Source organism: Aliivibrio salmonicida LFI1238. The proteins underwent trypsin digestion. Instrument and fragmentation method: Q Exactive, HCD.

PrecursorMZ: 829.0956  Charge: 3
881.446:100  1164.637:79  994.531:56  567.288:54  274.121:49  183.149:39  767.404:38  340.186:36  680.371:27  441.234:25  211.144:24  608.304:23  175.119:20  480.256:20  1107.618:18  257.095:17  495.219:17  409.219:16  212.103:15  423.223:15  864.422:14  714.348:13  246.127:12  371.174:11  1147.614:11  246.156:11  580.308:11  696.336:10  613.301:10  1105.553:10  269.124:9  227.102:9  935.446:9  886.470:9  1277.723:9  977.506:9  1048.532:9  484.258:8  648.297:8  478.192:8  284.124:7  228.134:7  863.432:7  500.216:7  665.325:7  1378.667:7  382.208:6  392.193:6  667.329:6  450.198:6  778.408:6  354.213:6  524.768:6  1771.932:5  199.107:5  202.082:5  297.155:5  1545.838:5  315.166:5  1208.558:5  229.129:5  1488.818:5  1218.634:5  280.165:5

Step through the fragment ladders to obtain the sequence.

With m/z 829.0956 and charge 3+, the precursor has a neutral mass of 2484.265 Da.

Series: y; read from: C-terminus; start: water plus a proton (19.018):
y1 175.119: +156.101 = R
y2 246.156: +71.037 = A
y3 409.219: +163.063 = Y
y4 480.256: +71.037 = A
y5 567.288: +87.032 = S
y6 680.371: +113.083 = L/I
y7 767.404: +87.033 = S
y8 881.446: +114.042 = N
y9 994.531: +113.085 = L/I
y10 1107.618: +113.087 = L/I
y11 1164.637: +57.019 = G
y12 1277.723: +113.086 = L/I
y14 1488.818: +211.095 = a gap, perhaps N + P
y15 1545.838: +57.020 = G
y17 1771.932: +226.094 = a gap, perhaps E + P
Final y -> MH+: 713.34 = a gap (residues unknown)

Take a proton (1.007) as the start and read the b series from the N-terminus:
b2 274.121: +273.114 = a gap, perhaps C(+57.02) + L/I, or S + W
b3 371.174: +97.053 = P
b4 484.258: +113.084 = L/I
b5 613.301: +129.043 = E
b6 714.348: +101.047 = T
b 1208.558: +494.210 = a gap (residues unknown)
b 1378.667: +170.109 = a gap, perhaps A + V, or G + L/I

So far the sequence reads [273.114]PLET[226.094]G[211.095]LGLLNSLSAYAR, with masses in place of the unread parts. L is written for L/I.

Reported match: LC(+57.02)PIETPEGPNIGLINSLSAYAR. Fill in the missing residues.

Gap 273.114 -> LC(+57.02) (273.115)
Gap 226.094 -> PE (226.095)
Gap 211.095 -> PN (211.096)
Total: 2484.268 Da calculated, 2484.265 Da from the precursor.

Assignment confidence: near certain, 99%
Peaks accounted for:
881.446 y8
1164.637 y11
994.531 y9
567.288 y5
274.121 b2
183.149 int(PI-CO)
767.404 y7
340.186 int(PIE)
680.371 y6
441.234 int(PIET)
211.144 int(PI)
608.304 int(PEGPNI)
175.119 y1
480.256 y4
1107.618 y10
495.219 int(PEGPN)
409.219 y3
212.103 int(PN)
864.422 y8-NH3
714.348 b6
246.127 a2
371.174 b3
1147.614 y11-NH3
246.156 y2
696.336 b6-H2O
613.301 b5
269.124 int(GPN)
227.102 int(PE)
886.470 y17^2+
1277.723 y12
977.506 y9-NH3
484.258 b4
284.124 int(PEG)
228.134 int(NI)
863.432 y8-H2O
500.216 int(C(+57.02)PIE)
1378.667 b13
382.208 int(GPNI)
392.193 y3-NH3
667.329 int(PIETPE)
1771.932 y17
199.107 int(TP)
202.082 int(NS)
297.155 int(INS-H2O)
1545.838 y15
315.166 int(INS)
1208.558 b11
229.129 y2-NH3
1488.818 y14